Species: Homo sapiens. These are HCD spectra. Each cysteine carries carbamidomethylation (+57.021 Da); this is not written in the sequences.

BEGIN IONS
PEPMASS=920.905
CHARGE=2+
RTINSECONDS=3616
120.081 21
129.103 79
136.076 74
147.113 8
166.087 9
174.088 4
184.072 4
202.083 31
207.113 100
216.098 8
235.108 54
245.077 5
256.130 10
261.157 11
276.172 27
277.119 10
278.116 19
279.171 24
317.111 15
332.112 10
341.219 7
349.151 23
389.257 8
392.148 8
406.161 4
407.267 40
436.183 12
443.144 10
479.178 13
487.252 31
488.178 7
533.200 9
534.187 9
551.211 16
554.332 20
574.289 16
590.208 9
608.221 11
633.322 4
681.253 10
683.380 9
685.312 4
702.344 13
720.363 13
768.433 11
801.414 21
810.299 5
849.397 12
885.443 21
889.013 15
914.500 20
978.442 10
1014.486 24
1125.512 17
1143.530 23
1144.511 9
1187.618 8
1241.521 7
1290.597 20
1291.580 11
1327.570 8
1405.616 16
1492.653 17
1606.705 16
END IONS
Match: AYNSDFEESDEFKLF (0.99)
Mods: none; Intensity explained: 67%; Bonds covered: 12 of 14; Protein's organism: Homo sapiens; Order not fixed by the main ion series: A1-Y2, S9-D10
Peak labels: y(1) 166.087; y(2) 279.171; y(3) 407.267; y(4) 554.332; y(5) 683.380; y(7) 885.443; y(8) 1014.486; y(9) 1143.530; y(10) 1290.597; y(11) 1405.616; y(12) 1492.653; y(13) 1606.705; b(2) 235.108; b(3) 349.151; b(4) 436.183; b(5) 551.211; y(3)-H2O 389.257; y(9)-H2O 1125.512; b(5)-H2O 533.200; b(5)-NH3 534.187; b(6)-NH3 681.253; b(7)-NH3 810.299; a(2) 207.113; int(NS-CO) 174.088; int(NS-H2O) 184.072; int(NS) 202.083; int(DE) 245.077; int(FK) 276.172; int(FE) 277.119; int(YN) 278.116; int(NSD) 317.111; int(ESD) 332.112; int(DFE) 392.148; int(FEE) 406.161; int(SDFE) 479.178; immonium F 120.081; immonium Y 136.076